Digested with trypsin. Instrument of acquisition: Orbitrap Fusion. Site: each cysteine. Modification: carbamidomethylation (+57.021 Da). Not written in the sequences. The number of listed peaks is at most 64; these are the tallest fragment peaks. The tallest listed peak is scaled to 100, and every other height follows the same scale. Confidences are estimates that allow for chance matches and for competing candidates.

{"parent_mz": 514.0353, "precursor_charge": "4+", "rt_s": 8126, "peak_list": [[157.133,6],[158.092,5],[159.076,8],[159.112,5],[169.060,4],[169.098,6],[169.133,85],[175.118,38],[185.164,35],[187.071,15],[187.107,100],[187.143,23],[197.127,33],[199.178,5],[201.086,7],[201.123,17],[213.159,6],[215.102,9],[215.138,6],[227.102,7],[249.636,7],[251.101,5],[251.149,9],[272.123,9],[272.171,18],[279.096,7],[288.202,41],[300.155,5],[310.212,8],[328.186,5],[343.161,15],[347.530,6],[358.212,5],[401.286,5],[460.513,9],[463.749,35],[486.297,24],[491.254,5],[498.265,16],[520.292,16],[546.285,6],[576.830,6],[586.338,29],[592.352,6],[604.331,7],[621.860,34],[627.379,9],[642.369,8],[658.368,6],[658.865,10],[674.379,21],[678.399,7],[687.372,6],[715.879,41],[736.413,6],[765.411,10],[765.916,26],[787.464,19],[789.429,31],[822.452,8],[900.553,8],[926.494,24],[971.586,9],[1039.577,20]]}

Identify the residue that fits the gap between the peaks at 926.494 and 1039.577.
The two peaks differ by 113.083; this matches leucine or isoleucine (L/I), residue mass 113.084.

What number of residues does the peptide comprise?
18 amino acid residues.

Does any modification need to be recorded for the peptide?
Modifications to report: none.

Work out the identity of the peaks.
m/z 358.21: y4
m/z 642.37: y6
m/z 789.43: y7
m/z 926.49: y8
m/z 463.75: y8(2+)
m/z 1039.58: y9
m/z 520.29: y9(2+)
m/z 576.83: y10(2+)
m/z 658.37: y11(2+)
m/z 715.88: y12(2+)
m/z 765.41: y13(2+)
m/z 460.51: y16(4+)
m/z 215.10: b2
m/z 187.11: a2
m/z 310.21: int. PVL
m/z 328.19: int. LVD
m/z 687.37: int. PVLVDY
m/z 658.87: y11(2+)+i

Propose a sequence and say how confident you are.
DVPVLVDYILHFQRPGGK (99%)